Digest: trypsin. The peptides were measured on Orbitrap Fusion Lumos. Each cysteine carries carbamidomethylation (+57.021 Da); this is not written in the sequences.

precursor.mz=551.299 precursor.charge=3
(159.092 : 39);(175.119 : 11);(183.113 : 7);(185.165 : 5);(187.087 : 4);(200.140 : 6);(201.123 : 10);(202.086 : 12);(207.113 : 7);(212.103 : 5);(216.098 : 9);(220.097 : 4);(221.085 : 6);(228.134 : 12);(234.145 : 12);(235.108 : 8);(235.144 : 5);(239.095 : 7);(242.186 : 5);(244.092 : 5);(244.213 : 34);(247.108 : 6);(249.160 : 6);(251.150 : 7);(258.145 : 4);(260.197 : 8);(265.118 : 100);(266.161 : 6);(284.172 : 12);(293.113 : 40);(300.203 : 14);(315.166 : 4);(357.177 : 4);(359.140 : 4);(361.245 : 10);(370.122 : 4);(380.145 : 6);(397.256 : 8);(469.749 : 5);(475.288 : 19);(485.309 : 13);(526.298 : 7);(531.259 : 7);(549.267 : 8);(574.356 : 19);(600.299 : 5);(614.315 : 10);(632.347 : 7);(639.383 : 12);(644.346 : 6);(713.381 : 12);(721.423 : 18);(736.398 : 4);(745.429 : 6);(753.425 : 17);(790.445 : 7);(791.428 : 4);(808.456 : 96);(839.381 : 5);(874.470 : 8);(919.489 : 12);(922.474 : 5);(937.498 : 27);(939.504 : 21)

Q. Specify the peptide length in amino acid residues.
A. Its length is 13 residues.

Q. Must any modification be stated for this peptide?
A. The answer is no.

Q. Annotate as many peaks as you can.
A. 284.172 (y2) | 397.256 (y3) | 526.298 (y4) | 639.383 (y5) | 753.425 (y6) | 939.504 (y7) | 242.186 (b2) | 614.315 (b5) | 713.381 (b6) | 266.161 (y2-H2O) | 736.398 (y6-NH3) | 922.474 (y7-NH3) | 159.092 (W immonium)

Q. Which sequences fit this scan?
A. {"LKENEVWNLELHK": "99%"}
Looks chimeric with: YESFVNTLK/2 at m/z 550.79, with 260.197 (y2) | 293.113 (b2) | 361.245 (y3) | 380.145 (b3) | 475.288 (y4) | 574.356 (y5) | 721.423 (y6) | 808.456 (y7) | 937.498 (y8)